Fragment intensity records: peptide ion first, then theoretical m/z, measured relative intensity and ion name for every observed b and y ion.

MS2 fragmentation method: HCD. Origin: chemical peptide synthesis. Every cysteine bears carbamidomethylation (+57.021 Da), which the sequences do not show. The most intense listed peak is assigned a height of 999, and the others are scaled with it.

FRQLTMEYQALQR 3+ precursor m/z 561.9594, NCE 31
1197.572 10 "b9"
1069.514 150 "b8"
1038.504 60 "y8"
907.463 539 "y7"
906.450 779 "b7"
778.421 599 "y6"
777.408 320 "b6"
646.367 360 "b5"
634.808 40 "b10++"
615.357 689 "y5"
545.319 150 "b4"
535.260 50 "b8++"
487.299 999 "y4"
454.235 30 "y7++"
453.729 70 "b7++"
432.235 70 "b3"
416.262 350 "y3"
389.714 70 "y6++"
389.207 30 "b6++"
323.687 60 "b5++"
308.182 10 "y5++"
304.177 50 "b2"
303.178 180 "y2"
175.119 170 "y1"

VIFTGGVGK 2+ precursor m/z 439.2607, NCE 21
778.446 60 "y8"
665.362 999 "y7"
518.297 110 "b5"
417.246 50 "y5"
389.727 20 "y8++"
360.228 30 "b3"
333.184 50 "y7++"
213.160 350 "b2"
204.134 10 "y2"

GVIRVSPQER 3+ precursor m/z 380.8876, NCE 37
715.373 240 "y6"
616.305 190 "y5"
612.383 60 "b6"
529.273 380 "y4"
525.351 60 "b5"
492.783 509 "y8++"
483.772 40 "b9++"
436.241 120 "y7++"
432.220 220 "y3"
426.282 240 "b4"
304.162 160 "y2"
265.140 50 "y4++"
213.645 30 "b4++"
175.119 999 "y1"
157.097 150 "b2"

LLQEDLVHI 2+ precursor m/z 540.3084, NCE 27
966.525 200 "y8"
948.515 20 "b8"
853.441 999 "y7"
725.383 519 "y6"
599.304 20 "b5"
596.340 230 "y5"
484.277 100 "b4"
483.766 220 "y8++"
481.313 90 "y4"
474.761 50 "b8++"
427.224 320 "y7++"
368.229 180 "y3"
355.234 110 "b3"
269.161 490 "y2"
227.175 440 "b2"
132.102 20 "y1"

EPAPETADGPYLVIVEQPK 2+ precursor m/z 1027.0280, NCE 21
1809.891 20 "b17"
1755.916 40 "y16"
1658.864 20 "y15"
1529.821 140 "y14"
1453.721 20 "b14"
1428.773 190 "y13"
1357.736 410 "y12"
1340.637 30 "b13"
1242.709 380 "y11"
1241.568 10 "b12"
1185.688 160 "y10"
962.507 30 "y18++"
925.572 50 "y8"
913.980 280 "y17++"
878.462 999 "y16++"
868.368 20 "b9"
812.488 130 "y7"
811.347 120 "b8"
765.414 10 "y14++"
713.419 290 "y6"
696.320 60 "b7"
625.283 30 "b6"
600.335 280 "y5"
524.235 20 "b5"
501.267 220 "y4"
395.193 10 "b4"
372.224 130 "y3"
298.140 120 "b3"
244.166 290 "y2"
227.103 90 "b2"

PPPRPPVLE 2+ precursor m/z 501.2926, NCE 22
904.525 210 "y8"
854.525 30 "b8"
807.472 470 "y7"
741.441 50 "b7"
554.318 40 "y5"
452.766 999 "y8++"
448.267 40 "b4"
427.766 150 "b8++"
404.240 80 "y7++"
371.224 30 "b7++"
261.145 70 "y2"
195.113 120 "b2"
148.060 90 "y1"

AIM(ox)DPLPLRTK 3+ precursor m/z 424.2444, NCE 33
939.562 20 "y8"
824.535 230 "y7"
727.482 50 "y6"
614.398 999 "y5"
544.244 70 "b5"
543.802 30 "y9++"
517.346 90 "y4"
470.285 10 "y8++"
447.191 110 "b4"
412.771 60 "y7++"
404.262 40 "y3"
332.164 40 "b3"
307.703 140 "y5++"
185.128 70 "b2"
147.113 20 "y1"